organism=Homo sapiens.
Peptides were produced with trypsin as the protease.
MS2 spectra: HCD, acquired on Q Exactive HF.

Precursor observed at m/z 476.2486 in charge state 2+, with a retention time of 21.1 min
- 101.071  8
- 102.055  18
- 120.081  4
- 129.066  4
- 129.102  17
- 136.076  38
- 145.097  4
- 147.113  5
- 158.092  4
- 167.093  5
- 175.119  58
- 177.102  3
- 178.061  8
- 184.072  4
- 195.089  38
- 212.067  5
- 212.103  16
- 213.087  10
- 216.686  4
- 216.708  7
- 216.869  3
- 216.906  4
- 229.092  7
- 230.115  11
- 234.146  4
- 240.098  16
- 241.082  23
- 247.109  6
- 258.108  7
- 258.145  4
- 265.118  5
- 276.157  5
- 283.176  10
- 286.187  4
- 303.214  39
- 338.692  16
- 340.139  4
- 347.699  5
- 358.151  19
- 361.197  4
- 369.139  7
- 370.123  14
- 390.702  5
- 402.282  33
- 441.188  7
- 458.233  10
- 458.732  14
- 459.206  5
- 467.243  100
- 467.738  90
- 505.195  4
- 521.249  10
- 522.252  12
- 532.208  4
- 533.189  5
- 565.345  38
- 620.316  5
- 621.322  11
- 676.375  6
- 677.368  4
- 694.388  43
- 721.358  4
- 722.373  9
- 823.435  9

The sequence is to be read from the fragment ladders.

Precursor m/z 476.2486 at 2+ works out to 950.483 Da neutral mass.

y ions read from the C-terminal end; the starting point is water plus a proton (19.018):
y1 175.119: +156.101 = R
y2 303.214: +128.095 = K
y3 402.282: +99.068 = V
y4 565.345: +163.063 = Y
y5 694.388: +129.043 = E
y6 823.435: +129.047 = E
Intact peptide (MH+) less the final y ion: 128.05 = Q

The match is QEEYVKR (calculated mass 950.482 Da).

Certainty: 0.99
Assigned peaks: 467.243 (parent-H2O++), 467.738 (parent-NH3++), 175.119 (y1+), 694.388 (y5+), 303.214 (y2+), 565.345 (y4+), 136.076 (imm. Y), 402.282 (y3+), 241.082 (b2-NH3+), 102.055 (imm. E), 240.098 (b2-H2O+), 338.692 (y5-H2O++), 370.123 (b3-NH3+), 230.115 (a2+), 283.176 (y4++), 823.435 (y6+), 101.071 (a1+), 258.108 (b2+), 369.139 (b3-H2O+), 676.375 (y5-H2O+), 347.699 (y5++), 533.189 (b4-NH3+), 286.187 (y2-NH3+), 158.092 (y1-NH3+), 532.208 (b4-H2O+), 677.368 (y5-NH3+)